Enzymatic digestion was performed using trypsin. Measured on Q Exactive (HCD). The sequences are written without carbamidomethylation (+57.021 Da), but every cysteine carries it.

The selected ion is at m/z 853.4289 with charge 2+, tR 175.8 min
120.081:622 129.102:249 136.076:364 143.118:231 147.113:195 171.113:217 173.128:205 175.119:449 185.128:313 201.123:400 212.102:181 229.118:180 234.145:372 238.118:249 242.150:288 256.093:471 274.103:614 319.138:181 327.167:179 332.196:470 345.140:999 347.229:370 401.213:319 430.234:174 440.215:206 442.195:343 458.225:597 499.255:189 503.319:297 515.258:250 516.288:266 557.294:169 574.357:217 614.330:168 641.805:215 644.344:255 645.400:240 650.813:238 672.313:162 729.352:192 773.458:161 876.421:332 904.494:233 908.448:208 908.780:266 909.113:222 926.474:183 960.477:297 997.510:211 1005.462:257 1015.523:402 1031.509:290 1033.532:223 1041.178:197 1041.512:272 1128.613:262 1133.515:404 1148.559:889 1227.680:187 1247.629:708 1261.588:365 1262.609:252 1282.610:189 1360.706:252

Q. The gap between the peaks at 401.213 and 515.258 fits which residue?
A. The difference is 114.045, which corresponds to asparagine (N), residue mass 114.043.

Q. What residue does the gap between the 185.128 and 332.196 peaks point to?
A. Subtraction gives 147.068, which matches the residue mass of phenylalanine (F) (147.068).

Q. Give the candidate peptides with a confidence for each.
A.
* IAFLQQEFDVNPER (near certain)

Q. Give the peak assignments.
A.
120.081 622 imm(F)
129.102 249 n/a
136.076 364 n/a
143.118 231 n/a
147.113 195 n/a
171.113 217 n/a
173.128 205 n/a
175.119 449 y1
185.128 313 b2
201.123 400 n/a
212.102 181 n/a
229.118 180 n/a
234.145 372 n/a
238.118 249 n/a
242.150 288 n/a
256.093 471 n/a
274.103 614 n/a
319.138 181 n/a
327.167 179 n/a
332.196 470 b3
345.140 999 n/a
347.229 370 n/a
401.213 319 y3
430.234 174 n/a
440.215 206 internal-VNPE
442.195 343 n/a
458.225 597 n/a
499.255 189 n/a
503.319 297 n/a
515.258 250 y4
516.288 266 n/a
557.294 169 n/a
574.357 217 n/a
614.330 168 y5
641.805 215 n/a
644.344 255 n/a
645.400 240 n/a
650.813 238 n/a
672.313 162 n/a
729.352 192 y6
773.458 161 n/a
876.421 332 y7
904.494 233 n/a
908.448 208 n/a
908.780 266 n/a
909.113 222 n/a
926.474 183 n/a
960.477 297 b8-NH3
997.510 211 n/a
1005.462 257 y8
1015.523 402 n/a
1031.509 290 n/a
1033.532 223 n/a
1041.178 197 n/a
1041.512 272 n/a
1128.613 262 n/a
1133.515 404 y9
1148.559 889 n/a
1227.680 187 n/a
1247.629 708 n/a
1261.588 365 y10
1262.609 252 n/a
1282.610 189 n/a
1360.706 252 n/a
Likely interfering peptide: DSAALVDEMQAAGVISK, 2+, precursor 852.93. Ions: y1 147.113, y2 234.145, b3 274.103, b4 345.140, y3 347.229, b5 458.225, y5 503.319, b6 557.294, y6 574.357, y9 904.494, y10 1033.532, y11 1148.559, y12 1247.629, y13 1360.706